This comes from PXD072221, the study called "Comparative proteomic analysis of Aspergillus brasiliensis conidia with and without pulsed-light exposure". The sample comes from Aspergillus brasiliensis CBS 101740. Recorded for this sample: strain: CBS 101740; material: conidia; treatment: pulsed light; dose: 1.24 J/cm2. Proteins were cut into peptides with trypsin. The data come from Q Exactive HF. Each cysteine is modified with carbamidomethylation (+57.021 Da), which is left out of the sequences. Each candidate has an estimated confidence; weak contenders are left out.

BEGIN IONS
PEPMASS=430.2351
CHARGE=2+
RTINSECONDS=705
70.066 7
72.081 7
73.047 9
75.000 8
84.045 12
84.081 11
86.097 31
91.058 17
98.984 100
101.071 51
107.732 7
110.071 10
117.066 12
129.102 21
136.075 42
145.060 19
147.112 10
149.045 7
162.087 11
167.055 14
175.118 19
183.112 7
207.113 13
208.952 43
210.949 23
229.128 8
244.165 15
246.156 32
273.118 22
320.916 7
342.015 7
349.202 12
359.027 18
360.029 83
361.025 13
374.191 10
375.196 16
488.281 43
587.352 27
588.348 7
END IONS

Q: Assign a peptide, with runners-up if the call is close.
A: SGQVLEAR - 99%

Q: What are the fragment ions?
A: 72.08 -> imm. V, 84.05 -> imm. E-H2O, 86.10 -> imm. L/I, 101.07 -> imm. Q, 117.07 -> a2, 145.06 -> b2, 175.12 -> y1, 229.13 -> y2-NH3, 246.16 -> y2, 273.12 -> b3, 349.20 -> y6-H2O++, 375.20 -> y3, 488.28 -> y4, 587.35 -> y5

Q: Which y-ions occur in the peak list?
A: y1, y2, y3, y4 and y5.

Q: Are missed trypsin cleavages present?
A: None.

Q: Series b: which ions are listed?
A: b2 and b3.

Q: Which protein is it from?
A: Vacuolar proton pump subunit B (ASPBRDRAFT_412521, A0A1L9UY17), residues 55 to 62.